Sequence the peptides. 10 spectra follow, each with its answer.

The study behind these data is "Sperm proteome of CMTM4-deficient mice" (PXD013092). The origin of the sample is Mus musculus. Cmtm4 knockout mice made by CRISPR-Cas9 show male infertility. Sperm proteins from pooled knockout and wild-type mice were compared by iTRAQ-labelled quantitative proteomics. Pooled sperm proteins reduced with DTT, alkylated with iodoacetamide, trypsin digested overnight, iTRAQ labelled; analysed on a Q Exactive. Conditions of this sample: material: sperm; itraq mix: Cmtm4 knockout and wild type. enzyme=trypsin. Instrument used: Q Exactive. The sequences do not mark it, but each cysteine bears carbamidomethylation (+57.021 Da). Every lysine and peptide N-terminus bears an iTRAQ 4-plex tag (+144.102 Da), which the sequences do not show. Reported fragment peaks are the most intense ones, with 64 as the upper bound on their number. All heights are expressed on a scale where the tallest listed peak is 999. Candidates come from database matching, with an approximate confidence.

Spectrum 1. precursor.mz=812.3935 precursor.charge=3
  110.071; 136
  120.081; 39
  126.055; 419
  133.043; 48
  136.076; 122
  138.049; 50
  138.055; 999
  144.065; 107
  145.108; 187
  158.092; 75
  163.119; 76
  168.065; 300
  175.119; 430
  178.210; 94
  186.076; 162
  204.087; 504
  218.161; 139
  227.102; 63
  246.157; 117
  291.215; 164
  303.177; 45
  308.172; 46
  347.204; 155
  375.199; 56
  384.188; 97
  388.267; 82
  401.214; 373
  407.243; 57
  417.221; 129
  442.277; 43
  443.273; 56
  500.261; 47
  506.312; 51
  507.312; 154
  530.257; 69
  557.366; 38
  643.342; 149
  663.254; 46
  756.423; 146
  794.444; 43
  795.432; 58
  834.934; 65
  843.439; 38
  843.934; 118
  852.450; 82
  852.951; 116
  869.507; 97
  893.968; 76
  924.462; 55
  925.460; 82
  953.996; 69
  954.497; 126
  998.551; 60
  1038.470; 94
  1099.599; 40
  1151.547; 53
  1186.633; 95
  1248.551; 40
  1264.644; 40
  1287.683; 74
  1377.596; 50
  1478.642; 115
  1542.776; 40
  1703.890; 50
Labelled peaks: 175.119: y(1) +R, 401.214: y(3) +PE, 530.257: y(4) +E, 643.342: y(5) +I, 756.423: y(6) +I, 869.507: y(7) +L, 998.551: y(8) +E, 1099.599: y(9) +T, 1186.633: y(10) +S, 1287.683: y(11) +T, 246.157: b(1) +T, 303.177: b(2) +G, 417.221: b(3) +N, 158.092: y(1)-NH3, 384.188: y(3)-NH3, 500.261: b(4)-H2O, 218.161: a(1), 138.055: oxonium HexNAc fragment, 144.065: oxonium HexNAc fragment, 168.065: oxonium HexNAc-2H2O, 186.076: oxonium HexNAc-H2O, 204.087: oxonium HexNAc, 852.450: Y0++, 953.996: Y1++, 1703.890: Y0, 227.102: EP internal, 145.108: whole tag, 852.951: Y0++ iso1, 954.497: Y1++ iso1
Peptide candidates:
- TGN[Glycan:HexNAc2Hex2]TSTELIIEPER at M+1 - 90%

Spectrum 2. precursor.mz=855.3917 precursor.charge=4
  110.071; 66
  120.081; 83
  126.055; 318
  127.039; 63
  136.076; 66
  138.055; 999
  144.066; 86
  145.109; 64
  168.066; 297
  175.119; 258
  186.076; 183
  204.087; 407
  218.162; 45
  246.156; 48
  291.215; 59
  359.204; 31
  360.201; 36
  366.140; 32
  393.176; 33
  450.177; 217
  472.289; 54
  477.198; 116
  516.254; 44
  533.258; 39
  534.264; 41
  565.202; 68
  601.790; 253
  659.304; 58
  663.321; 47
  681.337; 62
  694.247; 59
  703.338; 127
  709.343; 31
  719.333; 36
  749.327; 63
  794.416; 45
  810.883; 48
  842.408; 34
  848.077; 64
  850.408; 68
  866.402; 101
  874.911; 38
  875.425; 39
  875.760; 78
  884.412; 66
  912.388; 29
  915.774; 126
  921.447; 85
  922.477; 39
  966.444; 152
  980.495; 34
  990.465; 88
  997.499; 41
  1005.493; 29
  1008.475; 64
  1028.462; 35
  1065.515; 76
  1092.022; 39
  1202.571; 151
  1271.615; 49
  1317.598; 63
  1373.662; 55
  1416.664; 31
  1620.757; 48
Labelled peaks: 175.119: y(1) +R, 450.177: y(3) +CD, 565.202: y(4) +D, 694.247: y(5) +E, 966.444: y(6) +K, 1065.515: y(7) +V, 533.258: y(7)++, 1202.571: y(8) +H, 601.790: y(8)++, 1317.598: y(9) +D, 659.304: y(9)++, 1416.664: y(10) +V, 1620.757: y(12) +GF, 810.883: y(12)++, 874.911: y(13)++ +Q, 1092.022: y(17)++, 246.156: b(1) +T, 360.201: b(2) +N, 534.264: b(4) +SS, 681.337: b(5) +F, 794.416: b(6) +I, 922.477: b(7) +Q, 866.402: y(13)-NH3++, 516.254: b(4)-H2O, 663.321: b(5)-H2O, 218.162: a(1), 138.055: oxonium HexNAc fragment, 144.066: oxonium HexNAc fragment, 168.066: oxonium HexNAc-2H2O, 186.076: oxonium HexNAc-H2O, 204.087: oxonium HexNAc, 366.140: oxonium HexHexNAc, 848.077: Y0+++, 915.774: Y1+++, 1271.615: Y0++, 110.071: immonium H, 120.081: immonium F, 145.109: whole tag
Peptide candidates:
- TNSSFIQGFVDHVKEDCDR carrying about 876 Da of N-glycan of unsettled composition - 90%

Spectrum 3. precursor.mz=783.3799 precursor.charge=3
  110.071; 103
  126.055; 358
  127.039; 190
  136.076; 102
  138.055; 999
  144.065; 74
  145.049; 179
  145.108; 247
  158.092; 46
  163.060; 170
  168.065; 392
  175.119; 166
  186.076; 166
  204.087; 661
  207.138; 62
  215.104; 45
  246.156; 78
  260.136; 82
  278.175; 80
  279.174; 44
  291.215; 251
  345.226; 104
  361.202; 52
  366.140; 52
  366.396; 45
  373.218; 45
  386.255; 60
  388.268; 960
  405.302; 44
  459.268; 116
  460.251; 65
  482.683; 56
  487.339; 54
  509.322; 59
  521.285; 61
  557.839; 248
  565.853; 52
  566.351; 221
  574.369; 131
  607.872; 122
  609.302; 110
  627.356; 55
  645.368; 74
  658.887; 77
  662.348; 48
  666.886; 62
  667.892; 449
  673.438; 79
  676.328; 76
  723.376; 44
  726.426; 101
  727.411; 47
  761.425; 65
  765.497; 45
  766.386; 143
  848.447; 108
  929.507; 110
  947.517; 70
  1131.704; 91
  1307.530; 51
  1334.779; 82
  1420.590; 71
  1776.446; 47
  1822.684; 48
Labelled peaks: 291.215: y(1) +K, 388.268: y(2) +P, 487.339: y(3) +V, 574.369: y(4) +S, 673.438: y(5) +V, 246.156: b(1) +T, 345.226: b(2) +V, 459.268: b(3) +N, 645.368: b(5) +VS, 279.174: y(4)-NH3++, 627.356: b(5)-H2O, 726.426: b(6)-H2O, 727.411: b(6)-NH3, 138.055: oxonium HexNAc fragment, 144.065: oxonium HexNAc fragment, 168.065: oxonium HexNAc-2H2O, 186.076: oxonium HexNAc-H2O, 204.087: oxonium HexNAc, 366.140: oxonium HexHexNAc, 566.351: Y0++, 667.892: Y1++, 1131.704: Y0, 1334.779: Y1, 145.108: whole tag
Peptide candidates:
- TVN[Glycan:HexNAc2Hex5]VSVPK - 90%

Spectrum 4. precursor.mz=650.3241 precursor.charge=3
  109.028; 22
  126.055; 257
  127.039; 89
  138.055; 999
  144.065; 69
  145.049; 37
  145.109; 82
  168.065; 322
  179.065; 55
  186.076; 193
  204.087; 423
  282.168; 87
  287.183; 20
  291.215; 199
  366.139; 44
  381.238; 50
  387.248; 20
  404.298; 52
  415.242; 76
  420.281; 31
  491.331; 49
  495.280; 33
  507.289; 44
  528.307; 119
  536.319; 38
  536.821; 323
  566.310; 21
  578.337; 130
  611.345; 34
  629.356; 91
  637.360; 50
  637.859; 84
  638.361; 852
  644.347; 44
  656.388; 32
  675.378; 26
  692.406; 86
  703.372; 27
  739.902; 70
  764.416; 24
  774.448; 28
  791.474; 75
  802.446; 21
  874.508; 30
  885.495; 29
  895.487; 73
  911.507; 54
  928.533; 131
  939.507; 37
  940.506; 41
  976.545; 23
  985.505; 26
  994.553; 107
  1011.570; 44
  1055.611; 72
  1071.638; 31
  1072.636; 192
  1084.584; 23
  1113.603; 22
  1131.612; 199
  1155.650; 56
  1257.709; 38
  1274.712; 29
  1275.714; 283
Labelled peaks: 291.215: y(1) +K, 404.298: y(2) +L, 491.331: y(3) +S, 692.406: y(5) +NS, 791.474: y(6) +V, 282.168: b(1) +H, 381.238: b(2) +V, 495.280: b(3) +N, 675.378: y(5)-NH3, 774.448: y(6)-NH3, 764.416: b(6)-H2O, 138.055: oxonium HexNAc fragment, 144.065: oxonium HexNAc fragment, 168.065: oxonium HexNAc-2H2O, 186.076: oxonium HexNAc-H2O, 204.087: oxonium HexNAc, 366.139: oxonium HexHexNAc, 536.821: Y0++, 638.361: Y1++, 739.902: Y2++, 1072.636: Y0, 1275.714: Y1, 145.109: whole tag
Peptide candidates:
- HVNSSLK with an N-glycan of about 876 Da, composition not settled - 90%

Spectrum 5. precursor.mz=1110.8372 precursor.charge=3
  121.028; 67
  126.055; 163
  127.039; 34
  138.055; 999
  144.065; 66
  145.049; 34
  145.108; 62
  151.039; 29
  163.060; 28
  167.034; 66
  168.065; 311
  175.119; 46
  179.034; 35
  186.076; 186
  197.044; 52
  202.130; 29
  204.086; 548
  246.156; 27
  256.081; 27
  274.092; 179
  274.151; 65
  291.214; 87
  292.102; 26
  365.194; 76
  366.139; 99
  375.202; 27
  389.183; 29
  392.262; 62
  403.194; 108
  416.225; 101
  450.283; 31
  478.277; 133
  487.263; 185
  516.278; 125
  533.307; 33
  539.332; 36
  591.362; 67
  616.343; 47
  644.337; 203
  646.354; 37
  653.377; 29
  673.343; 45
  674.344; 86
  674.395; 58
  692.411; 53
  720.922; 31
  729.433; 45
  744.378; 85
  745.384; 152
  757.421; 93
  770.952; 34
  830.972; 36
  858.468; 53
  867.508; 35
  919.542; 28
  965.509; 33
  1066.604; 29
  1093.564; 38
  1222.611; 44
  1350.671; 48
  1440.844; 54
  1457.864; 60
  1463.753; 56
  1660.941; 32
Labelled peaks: 291.214: y(1) +K, 392.262: y(2) +T, 539.332: y(3) +F, 653.377: y(4) +N, 867.508: y(6) +TL, 202.130: b(1) +G, 365.194: b(2) +Y, 478.277: b(3) +L, 591.362: b(4) +L, 692.411: b(5) +T, 919.542: b(7) +LN, 1066.604: b(8) +F, 674.395: b(5)-H2O, 450.283: a(3), 138.055: oxonium HexNAc fragment, 144.065: oxonium HexNAc fragment, 168.065: oxonium HexNAc-2H2O, 186.076: oxonium HexNAc-H2O, 204.086: oxonium HexNAc, 274.092: oxonium NeuAc-H2O, 292.102: oxonium NeuAc, 366.139: oxonium HexHexNAc, 729.433: Y0++, 830.972: Y1++, 1457.864: Y0, 1660.941: Y1, 375.202: LNF internal, 145.108: whole tag
Peptide candidates:
- GYLLTLN[Glycan:HexNAc3Hex6NeuAc1]FTK - 90%

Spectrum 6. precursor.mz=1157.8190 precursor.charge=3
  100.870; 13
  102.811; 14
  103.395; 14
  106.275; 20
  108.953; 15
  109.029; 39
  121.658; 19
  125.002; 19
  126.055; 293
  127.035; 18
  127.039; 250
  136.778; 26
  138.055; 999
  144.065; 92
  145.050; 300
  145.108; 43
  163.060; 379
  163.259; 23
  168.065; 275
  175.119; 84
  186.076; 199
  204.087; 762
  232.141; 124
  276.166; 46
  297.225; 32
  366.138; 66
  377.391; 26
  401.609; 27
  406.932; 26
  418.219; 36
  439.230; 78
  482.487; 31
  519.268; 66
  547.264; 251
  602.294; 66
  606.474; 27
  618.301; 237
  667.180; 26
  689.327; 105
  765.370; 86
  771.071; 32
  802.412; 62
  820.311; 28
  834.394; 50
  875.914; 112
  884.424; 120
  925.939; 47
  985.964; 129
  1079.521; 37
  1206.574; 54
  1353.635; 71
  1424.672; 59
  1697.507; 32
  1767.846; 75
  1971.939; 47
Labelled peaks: 175.119: y(1) +R, 276.166: y(2) +T, 439.230: y(3) +Y, 602.294: y(4) +Y, 689.327: y(5) +S, 802.412: y(6) +L, 232.141: b(1) +S, 418.219: b(2) +W, 547.264: b(3) +E, 618.301: b(4) +A, 765.370: b(5) +F, 1079.521: b(8) +SNL, 834.394: b(6)-H2O, 519.268: a(3), 138.055: oxonium HexNAc fragment, 144.065: oxonium HexNAc fragment, 168.065: oxonium HexNAc-2H2O, 186.076: oxonium HexNAc-H2O, 204.087: oxonium HexNAc, 366.138: oxonium HexHexNAc, 884.424: Y0++, 985.964: Y1++, 1767.846: Y0, 145.108: whole tag
Peptide candidates:
- SWEAFSN[Glycan:HexNAc2Hex8]LSYYTR at M+1 - 90%

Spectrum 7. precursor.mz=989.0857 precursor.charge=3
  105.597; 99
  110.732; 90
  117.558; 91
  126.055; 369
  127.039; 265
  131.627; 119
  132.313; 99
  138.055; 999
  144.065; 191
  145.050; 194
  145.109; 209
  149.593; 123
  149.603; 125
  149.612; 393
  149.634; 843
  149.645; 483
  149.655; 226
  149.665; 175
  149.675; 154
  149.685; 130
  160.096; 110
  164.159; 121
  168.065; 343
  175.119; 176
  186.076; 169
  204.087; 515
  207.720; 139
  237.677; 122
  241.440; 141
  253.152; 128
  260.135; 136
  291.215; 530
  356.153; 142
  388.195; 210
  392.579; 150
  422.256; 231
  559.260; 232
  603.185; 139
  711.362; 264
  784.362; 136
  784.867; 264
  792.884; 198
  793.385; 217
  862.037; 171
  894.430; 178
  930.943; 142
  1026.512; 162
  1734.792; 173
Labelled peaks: 291.215: y(1) +K, 422.256: y(2) +M, 711.362: y(5) +MAS, 1026.512: y(8) +VTD, 260.135: b(1) +D, 388.195: b(2) +Q, 559.260: b(4) +GN, 138.055: oxonium HexNAc fragment, 144.065: oxonium HexNAc fragment, 168.065: oxonium HexNAc-2H2O, 186.076: oxonium HexNAc-H2O, 204.087: oxonium HexNAc, 792.884: Y0++, 894.430: Y1++, 145.109: whole tag, 793.385: Y0++ iso1
Peptide candidates:
- DQGN[Glycan:HexNAc2Hex6]VTDMASMK at M+2 - 90%

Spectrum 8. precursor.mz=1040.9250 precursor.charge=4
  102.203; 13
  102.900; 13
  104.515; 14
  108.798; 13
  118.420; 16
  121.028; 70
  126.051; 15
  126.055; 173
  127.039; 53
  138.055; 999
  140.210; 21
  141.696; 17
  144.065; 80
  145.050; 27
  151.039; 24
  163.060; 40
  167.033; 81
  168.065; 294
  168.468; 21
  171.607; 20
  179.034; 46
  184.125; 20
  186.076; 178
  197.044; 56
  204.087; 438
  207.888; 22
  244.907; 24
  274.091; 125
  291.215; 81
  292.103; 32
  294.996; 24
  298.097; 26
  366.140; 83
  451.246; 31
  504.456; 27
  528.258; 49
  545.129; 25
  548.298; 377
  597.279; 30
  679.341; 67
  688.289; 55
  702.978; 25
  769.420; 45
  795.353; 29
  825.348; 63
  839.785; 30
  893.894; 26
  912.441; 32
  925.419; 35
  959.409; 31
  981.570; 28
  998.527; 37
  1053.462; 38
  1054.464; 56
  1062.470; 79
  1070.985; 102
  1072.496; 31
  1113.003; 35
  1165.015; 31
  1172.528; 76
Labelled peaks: 291.215: y(1) +K, 451.246: y(2) +C, 548.298: y(3) +P, 679.341: y(4) +M, 528.258: b(3) +YGY, 688.289: b(4) +C, 825.348: b(5) +H, 1053.462: b(7) +VE, 138.055: oxonium HexNAc fragment, 144.065: oxonium HexNAc fragment, 168.065: oxonium HexNAc-2H2O, 186.076: oxonium HexNAc-H2O, 204.087: oxonium HexNAc, 366.140: oxonium HexHexNAc, 1070.985: Y0++, 1172.528: Y1++, 298.097: CH internal
Peptide candidates:
- YGYCHVENGTHMPCK, glycosylated (about 2020 Da of glycan, composition uncertain) - 90%

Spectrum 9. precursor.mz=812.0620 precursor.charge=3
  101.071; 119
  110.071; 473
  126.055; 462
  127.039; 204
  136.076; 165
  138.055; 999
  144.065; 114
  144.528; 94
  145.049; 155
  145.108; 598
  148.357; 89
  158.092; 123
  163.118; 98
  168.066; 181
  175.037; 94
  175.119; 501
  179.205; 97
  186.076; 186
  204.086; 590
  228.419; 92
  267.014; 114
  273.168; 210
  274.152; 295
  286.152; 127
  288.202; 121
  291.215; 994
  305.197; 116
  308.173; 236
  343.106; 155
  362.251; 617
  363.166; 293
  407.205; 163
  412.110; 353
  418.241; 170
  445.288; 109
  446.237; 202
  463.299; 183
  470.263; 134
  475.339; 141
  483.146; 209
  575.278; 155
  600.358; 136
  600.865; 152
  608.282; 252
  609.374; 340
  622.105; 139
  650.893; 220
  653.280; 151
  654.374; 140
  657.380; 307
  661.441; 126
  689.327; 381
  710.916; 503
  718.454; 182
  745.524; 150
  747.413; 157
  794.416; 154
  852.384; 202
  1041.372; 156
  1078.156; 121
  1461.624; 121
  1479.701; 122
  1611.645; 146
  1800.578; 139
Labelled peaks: 291.215: y(1) +K, 362.251: y(2) +A, 475.339: y(3) +I, 661.441: y(5) +SV, 718.454: y(6) +G, 273.168: b(1) +Q, 138.055: oxonium HexNAc fragment, 144.065: oxonium HexNAc fragment, 168.066: oxonium HexNAc-2H2O, 186.076: oxonium HexNAc-H2O, 204.086: oxonium HexNAc, 609.374: Y0++, 710.916: Y1++, 101.071: immonium Q, 145.108: whole tag
Peptide candidates:
- QLN[Glycan:HexNAc2Hex5]GSVIAK - 90%

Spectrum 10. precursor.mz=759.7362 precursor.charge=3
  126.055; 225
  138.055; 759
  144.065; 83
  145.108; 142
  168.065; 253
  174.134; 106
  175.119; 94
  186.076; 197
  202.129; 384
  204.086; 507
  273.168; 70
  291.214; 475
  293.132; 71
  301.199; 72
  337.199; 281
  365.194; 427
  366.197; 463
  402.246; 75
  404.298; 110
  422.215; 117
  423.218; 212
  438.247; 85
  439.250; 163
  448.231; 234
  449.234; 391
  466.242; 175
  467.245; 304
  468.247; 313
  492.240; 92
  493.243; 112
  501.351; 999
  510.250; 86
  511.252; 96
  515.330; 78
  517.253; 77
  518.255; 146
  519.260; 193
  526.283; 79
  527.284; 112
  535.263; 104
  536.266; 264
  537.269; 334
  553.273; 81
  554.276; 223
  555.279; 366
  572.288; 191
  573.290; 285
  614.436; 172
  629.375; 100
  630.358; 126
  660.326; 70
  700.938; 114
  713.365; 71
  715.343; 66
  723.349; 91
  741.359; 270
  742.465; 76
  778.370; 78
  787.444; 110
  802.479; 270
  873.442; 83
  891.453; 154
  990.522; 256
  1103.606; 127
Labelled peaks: 291.214: y(1) +K, 404.298: y(2) +I, 501.351: y(3) +P, 614.436: y(4) +I, 273.168: b(1) +Q, 787.444: b(6), 138.055: oxonium HexNAc fragment, 144.065: oxonium HexNAc fragment, 168.065: oxonium HexNAc-2H2O, 186.076: oxonium HexNAc-H2O, 204.086: oxonium HexNAc, 700.938: Y0++, 802.479: Y1++, 145.108: whole tag
Peptide candidates:
- QNTSLVIPIK plus an N-glycan near 876 Da; its composition is open - 90%